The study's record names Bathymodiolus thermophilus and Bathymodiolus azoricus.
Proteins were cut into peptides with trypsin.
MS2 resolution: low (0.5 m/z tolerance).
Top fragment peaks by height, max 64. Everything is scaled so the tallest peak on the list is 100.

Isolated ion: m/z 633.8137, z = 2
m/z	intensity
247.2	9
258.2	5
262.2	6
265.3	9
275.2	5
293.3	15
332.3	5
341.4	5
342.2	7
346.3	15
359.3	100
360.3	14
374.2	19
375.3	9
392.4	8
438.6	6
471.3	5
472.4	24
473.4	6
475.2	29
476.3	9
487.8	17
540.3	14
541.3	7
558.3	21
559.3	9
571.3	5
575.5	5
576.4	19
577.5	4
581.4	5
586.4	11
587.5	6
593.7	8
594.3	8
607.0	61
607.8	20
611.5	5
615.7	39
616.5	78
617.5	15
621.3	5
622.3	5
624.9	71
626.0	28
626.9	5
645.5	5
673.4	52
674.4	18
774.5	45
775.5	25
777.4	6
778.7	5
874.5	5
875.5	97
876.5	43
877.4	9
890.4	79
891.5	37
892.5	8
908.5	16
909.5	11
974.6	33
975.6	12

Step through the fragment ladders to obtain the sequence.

The precursor m/z of 633.8137 at charge 2+ translates to a neutral mass of 1265.613 Da.

Take water plus a proton (19.018) as the start and read the y series from the C-terminus:
y2 262.2: +243.2 = possibly D + K/Q, or E + N, or G + W, or R + S (order not shown)
y3 359.3: +97.1 = P
y4 472.4: +113.1 = L/I
y5 586.4: +114.0 = N
y6 673.4: +87.0 = S
y7 774.5: +101.1 = T
y8 875.5: +101.0 = T
y9 974.6: +99.1 = V
From the final y ion to the whole peptide (MH+): 292.0 = possibly E + Y (order not shown)

b series read N-terminus first; origin at a proton (1.007):
b2 293.3: +292.3 = possibly E + Y (order not shown)
b3 392.4: +99.1 = V
b5 594.3: +201.9 = possibly A + M, or C + V, or D + S, or T + T (order not shown)
b? 908.5: +314.2 = possibly K/Q + W (order not shown)
Remainder from the last b ion to MH+ minus water: 340.1 = a gap, left open

Putting the steps together: [292.3]VTTSNLP[243.2]. This is not a full sequence. I and L are not distinguished.

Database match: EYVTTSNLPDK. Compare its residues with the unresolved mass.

EY accounts for the 292.3 gap (calc. 292.106).
DK accounts for the 243.2 gap (calc. 243.122).
Whole peptide: calculated 1265.614 Da, measured 1265.613.

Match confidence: high
Matched peaks: 262.2 y2 | 265.3 a2 | 275.2 b2-H2O | 293.3 b2 | 342.2 y3-NH3 | 359.3 y3 | 360.3 y3 M+1 | 374.2 b3-H2O | 392.4 b3 | 472.4 y4 | 473.4 y4 M+1 | 475.2 b4-H2O | 476.3 b4-H2O M+1 | 487.8 y9++ | 576.4 b5-H2O | 577.5 b5-H2O M+1 | 586.4 y5 | 587.5 y5 M+1 | 594.3 b5 | 624.9 prec-H2O++ | 673.4 y6 | 674.4 y6 M+1 | 774.5 y7 | 775.5 y7 M+1 | 777.4 b7-H2O | 875.5 y8 | 876.5 y8 M+1 | 908.5 b8 | 909.5 b8 M+1 | 974.6 y9 | 975.6 y9 M+1